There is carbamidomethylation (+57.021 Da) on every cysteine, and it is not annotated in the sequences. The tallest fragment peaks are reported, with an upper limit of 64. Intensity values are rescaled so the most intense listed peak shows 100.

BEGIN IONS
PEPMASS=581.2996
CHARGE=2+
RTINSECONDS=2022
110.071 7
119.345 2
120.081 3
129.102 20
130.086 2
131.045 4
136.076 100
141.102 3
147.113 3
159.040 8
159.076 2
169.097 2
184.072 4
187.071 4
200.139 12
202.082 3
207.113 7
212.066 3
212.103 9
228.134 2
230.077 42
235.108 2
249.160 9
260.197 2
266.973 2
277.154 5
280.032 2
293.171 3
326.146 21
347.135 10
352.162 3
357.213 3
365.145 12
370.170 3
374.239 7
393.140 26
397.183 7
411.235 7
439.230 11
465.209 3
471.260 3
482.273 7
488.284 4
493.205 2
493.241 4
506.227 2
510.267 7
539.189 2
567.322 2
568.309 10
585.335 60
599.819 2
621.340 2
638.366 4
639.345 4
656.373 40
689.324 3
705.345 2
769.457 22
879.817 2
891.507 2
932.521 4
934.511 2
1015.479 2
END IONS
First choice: [Carbamyl]-DAYLAPNNLK
Probability correct: 99%
PTMs: carbamylation on the N-terminus; Precursor mass error: +1.8 ppm; Share of listed intensity explained: 84%; Source protein: Serotransferrin (TF, P02787); Location: 88-97; Observed mass: 1160.585 Da
Matched peaks:
147.113 → y1+
260.197 → y2+
374.239 → y3+
488.284 → y4+
585.335 → y5+
293.171 → y5++
656.373 → y6+
769.457 → y7+
932.521 → y8+
159.040 → b1+
230.077 → b2+
393.140 → b3+
506.227 → b4+
1015.479 → b9+
129.102 → y1-H2O+
130.086 → y1-NH3+
357.213 → y3-NH3+
471.260 → y4-NH3+
568.309 → y5-NH3+
639.345 → y6-NH3+
212.066 → b2-H2O+
131.045 → a1+
202.082 → a2+
365.145 → a3+
141.102 → AP-CO internal
169.097 → AP internal
200.139 → NL-CO internal
207.113 → AY-CO internal
212.103 → PN internal
228.134 → NL internal
235.108 → AY internal
249.160 → YL-CO internal
277.154 → YL internal
326.146 → PNN internal
397.183 → APNN internal
439.230 → PNNL internal
136.076 → imm(Y)

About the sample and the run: Derived from Homo sapiens. Sample details: clinical group: histologically normal; time: adult; material: esophagus; extract: basic reversed-phase peptide fractionation; method: basic reversed-phase fractionation, LTQ Orbitrap Velos; fraction: 15. Method used for fragmentation: HCD.